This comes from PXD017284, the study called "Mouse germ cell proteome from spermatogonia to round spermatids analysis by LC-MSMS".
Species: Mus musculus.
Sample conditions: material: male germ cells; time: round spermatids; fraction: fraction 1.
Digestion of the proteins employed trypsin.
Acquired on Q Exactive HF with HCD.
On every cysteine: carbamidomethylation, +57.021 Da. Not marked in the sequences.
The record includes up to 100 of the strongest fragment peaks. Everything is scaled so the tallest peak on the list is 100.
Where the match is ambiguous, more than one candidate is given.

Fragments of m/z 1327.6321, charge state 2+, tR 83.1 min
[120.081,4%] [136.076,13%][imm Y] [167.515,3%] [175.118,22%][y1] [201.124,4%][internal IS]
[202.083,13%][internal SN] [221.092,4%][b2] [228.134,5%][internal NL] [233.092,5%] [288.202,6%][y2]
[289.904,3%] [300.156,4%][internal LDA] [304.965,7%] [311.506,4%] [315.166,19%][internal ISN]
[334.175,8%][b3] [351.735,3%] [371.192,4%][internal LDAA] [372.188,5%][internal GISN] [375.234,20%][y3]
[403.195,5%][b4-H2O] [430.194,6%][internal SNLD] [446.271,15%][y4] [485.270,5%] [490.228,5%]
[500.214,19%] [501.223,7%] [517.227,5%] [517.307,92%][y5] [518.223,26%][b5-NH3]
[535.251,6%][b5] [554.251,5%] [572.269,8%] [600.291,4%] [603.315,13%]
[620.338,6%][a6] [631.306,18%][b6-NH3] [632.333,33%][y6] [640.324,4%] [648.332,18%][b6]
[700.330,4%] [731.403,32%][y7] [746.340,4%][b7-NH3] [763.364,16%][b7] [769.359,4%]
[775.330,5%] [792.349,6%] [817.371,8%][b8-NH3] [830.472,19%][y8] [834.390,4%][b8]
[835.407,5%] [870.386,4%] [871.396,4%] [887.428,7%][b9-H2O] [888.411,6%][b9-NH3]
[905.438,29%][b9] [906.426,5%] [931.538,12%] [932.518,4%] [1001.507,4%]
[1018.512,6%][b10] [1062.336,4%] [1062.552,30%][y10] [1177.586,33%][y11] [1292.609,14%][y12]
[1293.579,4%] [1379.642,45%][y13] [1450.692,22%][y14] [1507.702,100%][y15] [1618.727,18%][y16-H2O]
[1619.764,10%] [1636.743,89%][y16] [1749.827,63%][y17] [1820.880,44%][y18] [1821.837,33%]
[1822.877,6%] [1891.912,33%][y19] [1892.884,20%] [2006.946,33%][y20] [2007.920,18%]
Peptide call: YGISNLDAAIEGASDDMTVVDAASLR
Confidence in the match: firm
Lower-ranked matches: none
Monoisotopic mass: 2653.2541 Da
Mass error: -1.7 ppm
Bond coverage: 22 of 25
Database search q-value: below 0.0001
Residues the ladder does not order: Y1-G2, S4-N5, M17-T18